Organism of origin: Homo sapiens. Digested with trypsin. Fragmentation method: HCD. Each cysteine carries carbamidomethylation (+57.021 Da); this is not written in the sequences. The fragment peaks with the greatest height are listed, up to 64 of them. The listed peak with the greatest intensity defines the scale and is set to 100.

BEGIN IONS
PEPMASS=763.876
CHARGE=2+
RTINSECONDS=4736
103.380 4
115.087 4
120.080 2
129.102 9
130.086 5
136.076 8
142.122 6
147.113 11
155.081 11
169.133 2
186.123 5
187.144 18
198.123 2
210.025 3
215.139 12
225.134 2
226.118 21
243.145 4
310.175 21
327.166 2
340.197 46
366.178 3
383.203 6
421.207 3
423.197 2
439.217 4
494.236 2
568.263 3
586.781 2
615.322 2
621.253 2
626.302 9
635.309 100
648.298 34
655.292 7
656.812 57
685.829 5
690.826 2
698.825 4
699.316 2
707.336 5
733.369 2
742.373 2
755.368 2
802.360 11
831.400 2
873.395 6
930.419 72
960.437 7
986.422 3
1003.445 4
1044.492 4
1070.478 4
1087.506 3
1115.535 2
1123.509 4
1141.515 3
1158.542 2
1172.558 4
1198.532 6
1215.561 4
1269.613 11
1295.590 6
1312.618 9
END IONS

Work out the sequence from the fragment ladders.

The neutral mass is 1525.737 Da for the 2+ precursor at m/z 763.876.

y-ion series, C-terminus onward, starting at 19.018 (water plus a proton):
y1 147.113: +128.095 = K
y2 310.175: +163.062 = Y
y3 439.217: +129.042 = E
y4 568.263: +129.046 = E
y5 655.292: +87.029 = S
y6 802.360: +147.068 = F
y7 873.395: +71.035 = A
y8 930.419: +57.024 = G
y9 1087.506: +157.087 = R(+0.98)
y10 1158.542: +71.036 = A
y11 1215.561: +57.019 = G
y12 1312.618: +97.057 = P
The last y ion falls 214.13 short of MH+, which corresponds to perhaps L/I + T (order unknown)

These singly charged ions give only part of the sequence: [214.13 Da]PGAR[+0.9840]GAFSEEYK.

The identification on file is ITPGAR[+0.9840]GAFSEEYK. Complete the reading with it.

214.13 Da is IT, whose residues add up to 214.132.
The whole peptide comes to 1525.741 Da, against 1525.737 measured.

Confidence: 90%
Annotated peaks: 930.419 y8, 656.812 y12++, 648.298 y12-NH3++, 310.175 y2, 226.118 int PGA, 187.144 a2, 215.139 b2, 802.360 y6, 155.081 int PG, 147.113 y1, 129.102 y1-H2O, 1312.618 y12, 136.076 imm. Y, 655.292 y5, 873.395 y7, 1295.590 y12-NH3, 1198.532 y11-NH3, 383.203 int PGAR[+0.9840], 707.336 y13++, 130.086 y1-NH3, 698.825 y13-NH3++, 1215.561 y11, 1070.478 y9-NH3, 439.217 y3, 1141.515 y10-NH3, 1087.506 y9, 421.207 y3-H2O, 568.263 y4, 755.368 prec-NH3++, 1158.542 y10, 327.166 int TPGA, 690.826 b13++, 120.080 imm. F